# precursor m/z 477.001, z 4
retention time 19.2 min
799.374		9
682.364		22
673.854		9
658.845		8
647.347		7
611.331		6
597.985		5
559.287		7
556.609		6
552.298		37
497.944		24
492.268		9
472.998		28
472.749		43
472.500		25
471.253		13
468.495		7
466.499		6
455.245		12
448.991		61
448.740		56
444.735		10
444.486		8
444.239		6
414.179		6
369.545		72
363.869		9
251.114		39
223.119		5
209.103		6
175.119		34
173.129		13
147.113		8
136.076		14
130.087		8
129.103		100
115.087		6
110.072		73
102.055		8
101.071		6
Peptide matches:
* [Acetyl]-AHYKAADSKREQFRR - confident
Modifications: acetylation on the N-terminus
Bond coverage: 7 of 14
Protein match: c-Myc-binding protein (MYCBP, Q99417)
Residues: 2-16
Order not fixed by the main ion series: S8-R14
Fragment annotation: imm H (110.072), y8+++ (369.545), y14++++ isotope (448.991), y14++++ (448.740), precursor-NH3++++ (472.749), b2 (251.114), y13+++ (552.298), y1 (175.119), precursor-NH3++++ isotope (472.998), precursor-H2O++++ (472.500), y12+++ (497.944), y11++ (682.364), imm Y (136.076), y11+++ (455.245), y11-NH3++ (673.854), b7 (799.374), imm E (102.055), b3 (414.179), imm Q (101.071), y9++ (611.331), a2 (223.119), y14+++ (597.985)

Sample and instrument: Sample organism: Homo sapiens. The sample: strain: K562; material: cytoplasmic fraction; extract: total protein; method: nanoLC-MS/MS Q Exactive Plus, data-dependent; fraction: unfractionated. Protein cleavage by trypsin. Peptide fragmentation: HCD.